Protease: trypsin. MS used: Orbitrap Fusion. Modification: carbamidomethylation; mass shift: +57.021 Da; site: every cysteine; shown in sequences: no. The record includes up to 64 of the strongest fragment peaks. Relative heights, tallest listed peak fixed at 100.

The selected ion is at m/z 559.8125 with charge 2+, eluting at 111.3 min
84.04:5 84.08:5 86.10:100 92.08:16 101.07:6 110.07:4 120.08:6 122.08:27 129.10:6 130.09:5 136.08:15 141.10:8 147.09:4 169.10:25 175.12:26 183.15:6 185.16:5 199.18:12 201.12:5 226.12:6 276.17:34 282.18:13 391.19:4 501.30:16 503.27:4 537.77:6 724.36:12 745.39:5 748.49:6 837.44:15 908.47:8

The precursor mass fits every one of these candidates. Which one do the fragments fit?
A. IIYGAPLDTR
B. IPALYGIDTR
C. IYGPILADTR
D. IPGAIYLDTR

(B)
Matched b and y ions: 4 for A, 8 for B, 4 for C and 5 for D.

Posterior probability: 0.99
Peak identities: 86.10 [imm L/I]; 136.08 [imm Y]; 141.10 [int PA-CO]; 169.10 [int PA]; 175.12 [y1]; 183.15 [a2]; 276.17 [y2]; 282.18 [b3]; 391.19 [y3]; 503.27 [y9^2]; 724.36 [y6]; 837.44 [y7]; 908.47 [y8]